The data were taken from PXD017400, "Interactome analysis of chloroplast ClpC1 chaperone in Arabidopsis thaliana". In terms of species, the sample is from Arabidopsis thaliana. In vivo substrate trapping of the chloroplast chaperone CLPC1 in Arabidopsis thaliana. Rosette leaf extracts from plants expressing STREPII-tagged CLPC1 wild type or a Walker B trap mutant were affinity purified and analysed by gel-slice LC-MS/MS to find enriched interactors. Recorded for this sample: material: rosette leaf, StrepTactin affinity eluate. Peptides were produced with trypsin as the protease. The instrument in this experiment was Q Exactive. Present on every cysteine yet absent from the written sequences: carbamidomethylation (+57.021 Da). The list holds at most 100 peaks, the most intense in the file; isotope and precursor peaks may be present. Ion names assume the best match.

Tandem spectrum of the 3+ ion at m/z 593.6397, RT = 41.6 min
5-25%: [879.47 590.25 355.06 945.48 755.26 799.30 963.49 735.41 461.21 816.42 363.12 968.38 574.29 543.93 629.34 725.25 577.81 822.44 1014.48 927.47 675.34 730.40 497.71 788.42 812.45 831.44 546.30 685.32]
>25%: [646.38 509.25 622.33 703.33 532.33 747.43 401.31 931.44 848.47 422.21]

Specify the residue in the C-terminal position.
Arginine (R).

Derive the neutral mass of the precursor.
The value is 1777.897 Da, the product of (m/z − 1.00728) and 3.

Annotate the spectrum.
ion	m/z
y4	532.33
b5	574.29
y5-NH3	629.34
y5	646.38
a6	675.34
b6-H2O	685.32
b6	703.33
y6-NH3	730.40
y6	747.43
a7	788.42
b7	816.42
y7-NH3	831.44
y7	848.47
b8	931.44
y8-H2O	945.48
y8	963.49
b9-H2O	1014.48

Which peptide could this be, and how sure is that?
LPSFEELDTTNMLLR, 99%

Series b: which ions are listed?
b5, b6, b7 and b8.